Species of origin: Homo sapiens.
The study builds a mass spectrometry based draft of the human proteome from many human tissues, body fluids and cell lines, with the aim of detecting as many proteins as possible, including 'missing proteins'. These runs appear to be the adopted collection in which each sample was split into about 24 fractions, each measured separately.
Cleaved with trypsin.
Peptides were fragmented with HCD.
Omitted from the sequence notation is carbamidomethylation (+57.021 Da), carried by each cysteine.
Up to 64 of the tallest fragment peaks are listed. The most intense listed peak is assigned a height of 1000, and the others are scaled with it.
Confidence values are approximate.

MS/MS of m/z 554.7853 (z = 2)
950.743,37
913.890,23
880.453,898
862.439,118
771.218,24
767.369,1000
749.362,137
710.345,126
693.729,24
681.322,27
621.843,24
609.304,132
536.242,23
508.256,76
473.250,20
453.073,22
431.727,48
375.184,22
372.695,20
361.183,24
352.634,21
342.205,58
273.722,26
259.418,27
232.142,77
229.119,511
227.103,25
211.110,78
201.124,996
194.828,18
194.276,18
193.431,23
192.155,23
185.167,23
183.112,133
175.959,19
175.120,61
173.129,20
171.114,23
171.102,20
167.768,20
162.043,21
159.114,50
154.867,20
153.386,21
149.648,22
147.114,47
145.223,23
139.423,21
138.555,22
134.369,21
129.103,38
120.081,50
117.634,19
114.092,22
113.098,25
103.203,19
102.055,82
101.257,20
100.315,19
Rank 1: (+42.01)-SVIGTTFEGR [0.99]
Modifications: acetylation on the N-terminus; Calculated mass: 1107.5560 Da; Precursor mass error: +0.0 ppm; Share of listed intensity explained: 81%; Cleavages seen: 8 of 9; Protein: Carboxypeptidase B (CPB1, P15086); Protein's organism: Homo sapiens
Peaks accounted for: 102.055 a1; 120.081 Imm-F; 171.114 int. IG; 175.120 y1; 201.124 a2; 211.110 b2-H2O; 229.119 b2; 232.142 y2; 342.205 b3; 361.183 y3; 375.184 y7-H2O++; 431.727 y8-H2O++; 508.256 y4; 609.304 y5; 710.345 y6; 749.362 y7-H2O; 767.369 y7; 862.439 y8-H2O; 880.453 y8